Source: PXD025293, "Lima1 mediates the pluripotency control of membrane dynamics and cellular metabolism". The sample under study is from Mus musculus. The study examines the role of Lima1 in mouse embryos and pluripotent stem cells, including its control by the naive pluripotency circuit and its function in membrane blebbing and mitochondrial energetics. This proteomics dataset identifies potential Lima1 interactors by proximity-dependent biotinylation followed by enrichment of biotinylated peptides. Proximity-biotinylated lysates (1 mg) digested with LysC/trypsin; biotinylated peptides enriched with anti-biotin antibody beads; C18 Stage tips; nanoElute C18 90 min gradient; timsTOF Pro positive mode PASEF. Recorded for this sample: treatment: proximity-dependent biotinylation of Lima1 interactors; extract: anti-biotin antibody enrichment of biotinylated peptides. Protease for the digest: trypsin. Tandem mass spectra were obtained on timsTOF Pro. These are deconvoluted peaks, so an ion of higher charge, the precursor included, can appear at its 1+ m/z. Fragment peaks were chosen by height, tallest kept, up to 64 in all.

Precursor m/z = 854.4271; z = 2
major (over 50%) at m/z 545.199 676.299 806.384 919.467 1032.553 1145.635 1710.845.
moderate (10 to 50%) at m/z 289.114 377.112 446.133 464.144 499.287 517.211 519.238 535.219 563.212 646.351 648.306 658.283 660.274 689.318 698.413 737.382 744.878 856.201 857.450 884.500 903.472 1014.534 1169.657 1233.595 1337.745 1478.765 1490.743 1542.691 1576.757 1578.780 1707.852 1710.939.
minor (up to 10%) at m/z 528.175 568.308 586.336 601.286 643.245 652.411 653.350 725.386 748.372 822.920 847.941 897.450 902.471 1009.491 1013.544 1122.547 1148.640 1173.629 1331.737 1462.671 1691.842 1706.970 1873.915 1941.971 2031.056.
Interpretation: DNM[Oxidation]SVILIC[Carbamidomethyl]FPSAPK
ID confidence: 99%
Runners-up: none found
Modified residues: oxidation on M3 and carbamidomethylation on C9
Formula: C75H122N18O23S2
Monoisotopic mass: 1706.8372 Da
Precursor error: +1.5 ppm
Matched intensity: 54%
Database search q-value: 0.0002
Protein match: Protein phosphatase 1A (Ppm1a, P49443)
Protein positions: 282-296
Precursor neutral mass: 1706.840 Da
Order taken from the database: D1-N2, P11-K15
Annotated peaks: 499.287 y5, 646.351 y6, 806.384 y7, 919.467 y8, 1032.553 y9, 1145.635 y10, 1331.737 y12, 1478.765 y13, 377.112 b3, 464.144 b4, 563.212 b5, 676.299 b6, 902.471 b8, 1014.534 y9-H2O, 446.133 b4-H2O, 545.199 b5-H2O, 658.283 b6-H2O, 725.386 b7-CH4SO, 535.219 a5